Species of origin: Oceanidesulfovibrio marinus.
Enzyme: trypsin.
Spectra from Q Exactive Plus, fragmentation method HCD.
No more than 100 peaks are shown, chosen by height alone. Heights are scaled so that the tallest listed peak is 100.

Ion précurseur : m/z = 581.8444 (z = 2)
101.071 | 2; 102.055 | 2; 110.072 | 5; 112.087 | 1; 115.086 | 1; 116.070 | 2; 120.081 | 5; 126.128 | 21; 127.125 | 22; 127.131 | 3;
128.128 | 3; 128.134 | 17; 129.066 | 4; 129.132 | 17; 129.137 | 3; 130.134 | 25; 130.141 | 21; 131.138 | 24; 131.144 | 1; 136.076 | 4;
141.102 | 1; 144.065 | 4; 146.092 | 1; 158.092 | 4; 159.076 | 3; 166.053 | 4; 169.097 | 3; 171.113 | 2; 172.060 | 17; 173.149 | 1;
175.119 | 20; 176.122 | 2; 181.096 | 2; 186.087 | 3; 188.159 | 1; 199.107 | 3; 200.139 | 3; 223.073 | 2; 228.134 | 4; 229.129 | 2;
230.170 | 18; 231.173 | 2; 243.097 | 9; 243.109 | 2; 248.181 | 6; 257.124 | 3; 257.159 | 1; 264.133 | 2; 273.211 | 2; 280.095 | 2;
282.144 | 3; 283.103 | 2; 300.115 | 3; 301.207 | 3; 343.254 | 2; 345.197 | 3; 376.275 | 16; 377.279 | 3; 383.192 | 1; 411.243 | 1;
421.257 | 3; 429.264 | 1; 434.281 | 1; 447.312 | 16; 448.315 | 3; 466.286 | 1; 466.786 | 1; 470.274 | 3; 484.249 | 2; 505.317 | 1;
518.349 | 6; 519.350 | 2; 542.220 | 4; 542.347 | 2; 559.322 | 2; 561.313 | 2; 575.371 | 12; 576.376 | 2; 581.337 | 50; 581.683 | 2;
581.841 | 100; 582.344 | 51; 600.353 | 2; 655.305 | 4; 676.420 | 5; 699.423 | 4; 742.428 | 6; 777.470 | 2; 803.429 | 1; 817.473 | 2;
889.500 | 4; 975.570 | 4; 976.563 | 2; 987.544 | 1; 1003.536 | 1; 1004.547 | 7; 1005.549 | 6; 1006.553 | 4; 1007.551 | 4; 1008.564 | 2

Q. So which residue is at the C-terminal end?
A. Arginine, symbol R.

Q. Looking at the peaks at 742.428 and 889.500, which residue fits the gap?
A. The separation is 147.072, consistent with phenylalanine (F) at residue mass 147.068.

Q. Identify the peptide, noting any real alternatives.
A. (tmt)-AQLAEFVR [0.98]

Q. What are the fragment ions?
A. imm. Q = 101.071; imm. E = 102.055; imm. R-NH3 = 112.087; imm. F = 120.081; reporter ion = 126.128; reporter ion = 127.125; reporter ion = 127.131; reporter ion = 128.128; reporter ion = 128.134; reporter ion = 129.132; reporter ion = 129.137; reporter ion = 130.134; reporter ion = 130.141; reporter ion = 131.138; reporter ion = 131.144; y1-NH3 = 158.092; y1 = 175.119; y1 13C = 176.122; cleaved tag = 230.170; cleaved tag 13C = 231.173; y2-NH3 = 257.159; a1 = 273.211; b1 = 301.207; y3 = 421.257; b2 = 429.264; b3 = 542.347; p^2+ = 581.841; p^2+ 13C = 582.344; b5 = 742.428; b6 = 889.500

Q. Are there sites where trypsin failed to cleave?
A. No.